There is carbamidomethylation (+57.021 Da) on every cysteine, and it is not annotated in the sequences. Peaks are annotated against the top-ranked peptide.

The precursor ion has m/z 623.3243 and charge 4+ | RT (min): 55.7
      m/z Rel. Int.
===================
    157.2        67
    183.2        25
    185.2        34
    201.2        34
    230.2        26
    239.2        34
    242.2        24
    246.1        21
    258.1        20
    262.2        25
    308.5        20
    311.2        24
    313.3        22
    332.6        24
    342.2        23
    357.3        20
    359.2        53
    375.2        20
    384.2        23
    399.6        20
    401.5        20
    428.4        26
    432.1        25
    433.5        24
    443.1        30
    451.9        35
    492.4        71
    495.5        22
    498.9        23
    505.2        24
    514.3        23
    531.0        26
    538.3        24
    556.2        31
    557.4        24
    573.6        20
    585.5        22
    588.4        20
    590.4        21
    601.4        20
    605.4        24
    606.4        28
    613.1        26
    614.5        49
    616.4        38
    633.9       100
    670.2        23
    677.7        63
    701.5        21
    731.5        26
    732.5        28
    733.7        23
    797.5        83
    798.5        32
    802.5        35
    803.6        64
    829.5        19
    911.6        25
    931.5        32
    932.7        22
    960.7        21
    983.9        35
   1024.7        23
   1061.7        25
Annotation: 633.9 y12++, 797.5 y7 or b7, 492.4 y9++, 157.2 y1-H2O, 677.7 y13++, 359.2 y3, 613.1 b11++, 911.6 b8, 262.2 y2, 242.2 b2, 1024.7 b9, 585.5 y11++, 399.6 b7++ or y7++, 573.6 b5
Proposed peptide: IQM(ox)LASHNLLSPAN(deam)GEPNVKPSR
Reliability: 90%
Elemental formula: C106H176N32O35S | Calculated mass: 2489.2697 Da | Error: -0.6 ppm | Matched intensity: 32% | Bond coverage: 10 of 22 | From protein: DNA-directed RNA polymerase subunit beta' (rpoC, Q9RVW0) | Location: 778-800 | Species: Deinococcus radiodurans

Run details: Peptides were produced with trypsin as the protease. Method used for fragmentation: HCD. Expect fragment mass errors of up to 0.5 m/z.